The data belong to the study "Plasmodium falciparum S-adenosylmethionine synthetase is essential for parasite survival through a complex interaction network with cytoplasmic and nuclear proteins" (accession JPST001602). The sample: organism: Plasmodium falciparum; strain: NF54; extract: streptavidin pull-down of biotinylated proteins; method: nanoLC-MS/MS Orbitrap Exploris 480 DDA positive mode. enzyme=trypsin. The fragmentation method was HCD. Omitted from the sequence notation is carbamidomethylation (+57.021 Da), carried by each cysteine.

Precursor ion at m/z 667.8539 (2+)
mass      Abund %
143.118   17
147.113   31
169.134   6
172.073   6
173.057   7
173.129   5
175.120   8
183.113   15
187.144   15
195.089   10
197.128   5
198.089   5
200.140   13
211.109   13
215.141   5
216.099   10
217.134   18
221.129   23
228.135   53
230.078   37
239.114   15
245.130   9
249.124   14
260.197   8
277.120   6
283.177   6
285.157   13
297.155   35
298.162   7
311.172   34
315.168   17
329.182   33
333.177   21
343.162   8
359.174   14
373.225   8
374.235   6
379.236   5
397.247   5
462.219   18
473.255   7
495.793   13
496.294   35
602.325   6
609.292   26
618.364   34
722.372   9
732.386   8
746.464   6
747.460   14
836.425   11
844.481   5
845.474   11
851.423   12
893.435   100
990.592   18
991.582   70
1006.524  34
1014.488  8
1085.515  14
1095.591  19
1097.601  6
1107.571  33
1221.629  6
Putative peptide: LNTIGNLFEGEK, probability 99%
Formula: C59H95N15O20
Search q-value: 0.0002
Observed mass: 1333.693 Da
Assigned peaks: y1 at 147.11; y3 at 333.18; y4 at 462.22; y5 at 609.29; y6 at 722.37; y7 at 836.43; y8 at 893.44; y9 at 1006.52; y10 at 1107.57; b2 at 228.14; b3 at 329.18; y3-H2O at 315.17; b2-NH3 at 211.11; b3-H2O at 311.17; a2 at 200.14; GN internal at 172.07; TI-CO internal at 187.14; TI-H2O internal at 197.13; NT-H2O internal at 198.09; TI internal at 215.14; NT internal at 216.10; FE-CO internal at 249.12; FE internal at 277.12; IGN internal at 285.16